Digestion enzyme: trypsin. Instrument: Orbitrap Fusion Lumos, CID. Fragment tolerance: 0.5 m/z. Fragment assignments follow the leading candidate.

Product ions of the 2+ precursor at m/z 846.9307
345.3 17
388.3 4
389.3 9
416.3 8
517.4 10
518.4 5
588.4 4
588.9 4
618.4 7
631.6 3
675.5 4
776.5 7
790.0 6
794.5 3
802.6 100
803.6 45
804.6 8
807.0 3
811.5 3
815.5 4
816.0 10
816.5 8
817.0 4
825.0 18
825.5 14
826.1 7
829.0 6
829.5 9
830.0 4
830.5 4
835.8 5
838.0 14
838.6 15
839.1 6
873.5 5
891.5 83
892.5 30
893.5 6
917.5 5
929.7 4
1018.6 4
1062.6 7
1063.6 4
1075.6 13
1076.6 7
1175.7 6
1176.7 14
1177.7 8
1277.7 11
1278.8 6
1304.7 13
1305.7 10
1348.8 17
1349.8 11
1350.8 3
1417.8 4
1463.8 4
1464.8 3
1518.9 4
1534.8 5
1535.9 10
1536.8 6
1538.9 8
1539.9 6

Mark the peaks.
b1+ 345.3
a2+ 388.3
y3+ 389.3
b2+ 416.3
b3+ 517.4
y4+ 518.4
y11++ 588.9
b4+ 618.4
y5+ 631.6
b5+ 675.5
b6+ 776.5
y7+ 802.6
y7+ iso1 803.6
precursor-H2O++ 838.0
b7-H2O+ 873.5
b7+ 891.5
b7+ iso1 892.5
y8+ 917.5
y9+ 1018.6
b9+ 1062.6
b9+ iso1 1063.6
y10+ 1075.6
y10+ iso1 1076.6
b10+ 1175.7
y11+ 1176.7
y11+ iso1 1177.7
y12+ 1277.7
y12+ iso1 1278.8
b11+ 1304.7
b11+ iso1 1305.7
y13+ 1348.8
y13+ iso1 1349.8
b12+ 1417.8
b13+ 1518.9

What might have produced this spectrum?
1. [+229.1629]-DATTGTDGNLELTR - 99%